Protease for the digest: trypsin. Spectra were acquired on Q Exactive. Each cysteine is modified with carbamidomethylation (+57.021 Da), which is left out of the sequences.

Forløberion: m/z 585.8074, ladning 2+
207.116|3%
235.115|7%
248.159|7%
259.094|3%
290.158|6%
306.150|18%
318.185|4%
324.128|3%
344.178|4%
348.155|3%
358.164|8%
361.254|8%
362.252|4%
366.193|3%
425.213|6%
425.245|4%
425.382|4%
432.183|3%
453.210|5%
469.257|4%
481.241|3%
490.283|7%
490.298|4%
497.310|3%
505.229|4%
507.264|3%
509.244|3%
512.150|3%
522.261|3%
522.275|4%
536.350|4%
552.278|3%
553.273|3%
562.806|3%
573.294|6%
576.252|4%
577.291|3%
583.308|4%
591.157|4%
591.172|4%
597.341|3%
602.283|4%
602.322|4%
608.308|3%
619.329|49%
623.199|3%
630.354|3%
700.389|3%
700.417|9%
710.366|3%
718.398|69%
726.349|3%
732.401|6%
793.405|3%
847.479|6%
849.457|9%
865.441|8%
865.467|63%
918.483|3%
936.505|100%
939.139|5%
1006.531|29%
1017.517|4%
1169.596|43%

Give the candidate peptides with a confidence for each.
YAAFVEEITK
Est. probability: 0.99
Other candidates: none in contention

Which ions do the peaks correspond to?
y2 at 248.16; y4 at 490.28; y5 at 619.33; y6 at 718.40; y7 at 865.47; y8 at 936.51; b3 at 306.15; b4 at 453.21; b5 at 552.28; y6-H2O at 700.39; y8-H2O at 918.48; a2 at 207.12; precursor-NH3(2+) at 577.29; EE internal at 259.09; FVEE internal at 505.23